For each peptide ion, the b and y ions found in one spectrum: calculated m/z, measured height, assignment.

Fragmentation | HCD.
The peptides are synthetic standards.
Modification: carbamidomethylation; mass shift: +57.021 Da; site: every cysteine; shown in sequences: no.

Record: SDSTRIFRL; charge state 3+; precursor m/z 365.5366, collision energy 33
132.10|78 y1 / 203.07|25 b2 / 288.20|8 y2 / 352.73|4 y5(2+) / 403.26|9 y6(2+) / 435.27|40 y3 /
446.77|100 y7(2+) / 504.29|64 y8(2+) / 548.36|34 y4

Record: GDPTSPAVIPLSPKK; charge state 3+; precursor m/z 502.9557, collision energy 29
147.11|4 y1 / 173.06|10 b2 / 275.21|1 y2 / 335.22|43 y6(2+) / 372.26|10 y3 / 391.76|4 y7(2+) /
458.19|2 b5 / 459.29|11 y4 / 525.34|9 y10(2+) / 568.86|5 y11(2+) / 572.38|6 y5 / 619.38|2 y12(2+) /
626.28|2 b7 / 667.91|13 y13(2+) / 669.43|100 y6 / 725.35|7 b8 / 782.51|8 y7 / 838.43|1 b9 /
881.58|4 y8 / 952.62|3 y9 / 1049.67|8 y10 / 1136.70|4 y11 / 1237.75|2 y12

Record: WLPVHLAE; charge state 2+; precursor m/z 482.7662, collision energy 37
148.06|47 y1 / 219.10|25 y2 / 300.17|20 b2 / 317.18|2 b5(2+) / 333.18|10 y6(2+) / 469.24|100 y4 /
568.31|11 y5 / 665.36|38 y6 / 778.45|4 y7

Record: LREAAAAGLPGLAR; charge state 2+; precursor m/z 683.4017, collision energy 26
175.12|100 y1 / 270.19|37 b2 / 399.24|20 b3 / 513.31|47 y5 / 612.35|12 b6 / 626.86|16 y13(2+) /
740.40|11 b8 / 754.46|45 y8 / 825.49|60 y9 / 853.49|86 b9 / 896.53|27 y10 / 967.57|38 y11 /
1007.56|20 b11 / 1096.61|67 y12 / 1120.65|18 b12 / 1191.68|52 b13

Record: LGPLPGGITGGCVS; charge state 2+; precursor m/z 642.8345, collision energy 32
106.05|11 y1 / 171.11|7 b2 / 205.12|30 y2 / 268.17|100 b3 / 365.15|2 y3 / 381.25|51 b4 /
478.30|7 b5 / 535.32|9 b6 / 580.24|14 y6 / 705.43|34 b8 / 806.48|20 b9 / 863.50|7 b10 /
904.42|65 y10 / 920.52|24 b11 / 1080.55|61 b12